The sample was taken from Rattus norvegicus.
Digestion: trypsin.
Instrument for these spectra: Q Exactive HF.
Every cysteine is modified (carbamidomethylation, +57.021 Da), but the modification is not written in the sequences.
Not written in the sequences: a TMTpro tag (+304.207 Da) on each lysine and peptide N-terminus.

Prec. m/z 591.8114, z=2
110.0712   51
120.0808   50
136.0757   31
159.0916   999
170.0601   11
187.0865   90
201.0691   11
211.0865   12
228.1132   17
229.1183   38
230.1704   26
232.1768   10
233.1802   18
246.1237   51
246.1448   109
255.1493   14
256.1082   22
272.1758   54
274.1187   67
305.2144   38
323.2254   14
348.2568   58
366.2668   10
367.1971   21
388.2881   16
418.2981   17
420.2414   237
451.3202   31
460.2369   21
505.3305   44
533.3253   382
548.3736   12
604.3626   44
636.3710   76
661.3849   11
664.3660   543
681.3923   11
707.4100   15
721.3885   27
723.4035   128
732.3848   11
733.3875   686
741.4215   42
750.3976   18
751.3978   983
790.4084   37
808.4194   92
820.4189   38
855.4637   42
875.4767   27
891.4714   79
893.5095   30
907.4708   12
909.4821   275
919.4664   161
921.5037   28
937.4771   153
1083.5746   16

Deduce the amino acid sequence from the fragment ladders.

Taking the precursor at m/z 591.8114 with its charge of 2+, we get a neutral mass of 1181.608 Da.

b-ion ladder, read starting at the N-terminus, from a single proton (1.007):
b1 420.2414: +419.2341 = D with the terminal +304.21
b2 533.3253: +113.0839 = L/I
b3 664.3660: +131.0407 = M
b4 751.3978: +87.0318 = S
b5 937.4771: +186.0793 = W
Last b ion to MH+ minus water: 227.13 = a gap, perhaps A + R, or L/I + N, or Q + V

From these steps alone: DLMSW[gap 227.13]. L = Leu or Ile.

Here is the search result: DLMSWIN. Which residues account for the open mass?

227.13: IN, 227.127 by calculation
Total: 1181.608 Da calculated, 1181.608 Da from the precursor.

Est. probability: 0.90
Interpreted peaks:
- 159.09: immonium W
- 751.40: b4+
- 733.39: b4-H2O+
- 664.37: b3+
- 533.33: b2+
- 909.48: a5+
- 420.24: b1+
- 919.47: b5-H2O+
- 937.48: b5+
- 723.40: a4+
- 246.14: y2+
- 636.37: a3+
- 274.12: SW internal
- 246.12: SW-CO internal
- 505.33: a2+
- 229.12: y2-NH3+
- 305.21: tag ion
- 256.11: SW-H2O internal